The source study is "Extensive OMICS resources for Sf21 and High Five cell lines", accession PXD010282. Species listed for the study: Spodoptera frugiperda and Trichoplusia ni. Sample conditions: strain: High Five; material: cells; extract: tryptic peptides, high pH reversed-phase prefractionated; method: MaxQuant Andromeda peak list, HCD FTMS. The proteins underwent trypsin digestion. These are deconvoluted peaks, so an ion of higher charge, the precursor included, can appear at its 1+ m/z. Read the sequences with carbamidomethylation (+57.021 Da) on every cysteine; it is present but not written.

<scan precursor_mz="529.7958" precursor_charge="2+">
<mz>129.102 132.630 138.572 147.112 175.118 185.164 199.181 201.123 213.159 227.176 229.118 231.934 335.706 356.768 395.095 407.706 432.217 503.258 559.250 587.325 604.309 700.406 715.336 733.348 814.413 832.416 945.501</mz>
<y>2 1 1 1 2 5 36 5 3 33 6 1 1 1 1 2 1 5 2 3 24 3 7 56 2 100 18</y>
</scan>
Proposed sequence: ILVETAQER 0.99
PTMs: none
Elemental formula: C45H79N13O16
Intensity explained: 94%
Backbone bonds with an ion: 7 of 8
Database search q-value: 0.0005
Residues whose order the peaks leave open: Q7-E8
Peaks accounted for:
y1	175.118
y3	432.217
y4	503.258
y5	604.309
y6	733.348
y7	832.416
y8	945.501
b2	227.176
y6-H2O	715.336
y7-H2O	814.413
y7-H2O++	407.706
a2	199.181
int(LV-CO)	185.164
int(VE-CO)	201.123
int(LV)	213.159
int(VE)	229.118